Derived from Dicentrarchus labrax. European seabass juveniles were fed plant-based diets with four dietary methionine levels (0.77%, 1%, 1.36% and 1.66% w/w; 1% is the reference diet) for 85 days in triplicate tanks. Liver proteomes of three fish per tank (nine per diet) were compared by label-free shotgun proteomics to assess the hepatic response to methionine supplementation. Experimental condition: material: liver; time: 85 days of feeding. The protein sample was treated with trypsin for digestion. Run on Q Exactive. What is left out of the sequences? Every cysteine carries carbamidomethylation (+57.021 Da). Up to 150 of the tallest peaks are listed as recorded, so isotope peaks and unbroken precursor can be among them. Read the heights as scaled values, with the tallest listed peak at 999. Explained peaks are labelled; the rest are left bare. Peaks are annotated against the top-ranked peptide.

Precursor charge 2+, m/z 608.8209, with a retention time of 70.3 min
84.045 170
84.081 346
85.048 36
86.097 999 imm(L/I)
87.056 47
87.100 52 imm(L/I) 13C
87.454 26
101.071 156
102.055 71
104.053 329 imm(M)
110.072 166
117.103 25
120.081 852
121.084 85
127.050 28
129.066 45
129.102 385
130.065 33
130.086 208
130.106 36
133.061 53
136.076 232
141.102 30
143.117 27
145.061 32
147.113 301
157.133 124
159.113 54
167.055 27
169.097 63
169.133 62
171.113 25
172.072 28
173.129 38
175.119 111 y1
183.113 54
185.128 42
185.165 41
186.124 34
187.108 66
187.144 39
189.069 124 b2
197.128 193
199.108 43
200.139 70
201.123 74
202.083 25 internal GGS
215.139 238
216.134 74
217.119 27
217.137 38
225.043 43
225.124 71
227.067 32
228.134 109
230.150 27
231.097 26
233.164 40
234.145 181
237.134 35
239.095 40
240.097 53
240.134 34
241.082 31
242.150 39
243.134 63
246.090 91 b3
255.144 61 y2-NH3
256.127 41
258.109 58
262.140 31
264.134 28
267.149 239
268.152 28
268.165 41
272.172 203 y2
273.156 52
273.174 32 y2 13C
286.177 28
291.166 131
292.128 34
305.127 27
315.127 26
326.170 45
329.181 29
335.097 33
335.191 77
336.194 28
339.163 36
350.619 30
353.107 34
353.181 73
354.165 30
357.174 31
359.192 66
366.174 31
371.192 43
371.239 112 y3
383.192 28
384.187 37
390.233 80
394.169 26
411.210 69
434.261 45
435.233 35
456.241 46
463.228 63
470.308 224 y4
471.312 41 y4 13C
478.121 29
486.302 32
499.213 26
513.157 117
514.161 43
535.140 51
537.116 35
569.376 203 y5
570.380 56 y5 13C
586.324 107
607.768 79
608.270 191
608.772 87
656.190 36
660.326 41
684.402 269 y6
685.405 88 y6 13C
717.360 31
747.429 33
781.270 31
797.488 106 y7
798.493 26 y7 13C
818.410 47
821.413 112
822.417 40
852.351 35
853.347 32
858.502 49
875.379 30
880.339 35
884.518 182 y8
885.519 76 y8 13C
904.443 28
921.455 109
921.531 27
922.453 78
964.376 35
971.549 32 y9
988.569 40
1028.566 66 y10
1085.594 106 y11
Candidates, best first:
* MGGSSLDVVVPR | 0.99
Molecular formula: C51H89N15O17S | Theoretical neutral mass: 1215.6282 Da | Precursor error: -0.7 ppm | Share of listed intensity explained: 28% | Bonds covered: 11 of 11 | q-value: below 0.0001 | Protein match: K Homology domain-containing protein (fubp3, A0A8C4DHZ7) | Residues: 252-263 | Protein's organism: Dicentrarchus labrax | Residues whose order the peaks leave open: none